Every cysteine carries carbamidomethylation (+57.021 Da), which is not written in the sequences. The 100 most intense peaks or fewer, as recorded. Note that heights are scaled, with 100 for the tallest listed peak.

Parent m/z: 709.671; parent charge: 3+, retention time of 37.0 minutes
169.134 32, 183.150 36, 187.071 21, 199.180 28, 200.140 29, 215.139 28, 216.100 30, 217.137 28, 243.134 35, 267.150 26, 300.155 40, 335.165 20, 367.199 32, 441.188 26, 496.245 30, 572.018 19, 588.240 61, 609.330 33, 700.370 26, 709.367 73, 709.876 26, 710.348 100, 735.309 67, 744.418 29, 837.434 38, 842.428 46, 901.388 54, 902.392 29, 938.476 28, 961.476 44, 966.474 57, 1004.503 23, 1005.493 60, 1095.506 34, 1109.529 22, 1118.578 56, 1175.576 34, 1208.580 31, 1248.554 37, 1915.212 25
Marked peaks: 300.16 (internal LEG); 367.20 (y3+); 441.19 (b4-H2O+); 496.25 (y4+); 588.24 (b5+); 609.33 (y5+); 735.31 (b6+); 837.43 (y7+); 901.39 (b8-H2O+); 902.39 (b8-H2O+ iso1); 966.47 (y8+); 1095.51 (y9+); 1208.58 (y10+)
What it could be: {"SFHSEFPSLEEDILEGYK": 0.99}
PTMs: none
Calculated mass: 2125.9844 Da
Intensity explained: 36%
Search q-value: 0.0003
Order not shown by the fragments: S1-E5, P7-S8, D12-I13, G16-K18

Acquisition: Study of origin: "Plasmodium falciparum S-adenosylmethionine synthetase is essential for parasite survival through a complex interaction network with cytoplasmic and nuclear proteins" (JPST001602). Experimental condition: organism: Plasmodium falciparum; strain: NF54; extract: streptavidin pull-down of biotinylated proteins; method: nanoLC-MS/MS Orbitrap Exploris 480 DDA positive mode. Peptides were generated by digestion with trypsin. Which fragmentation method? HCD.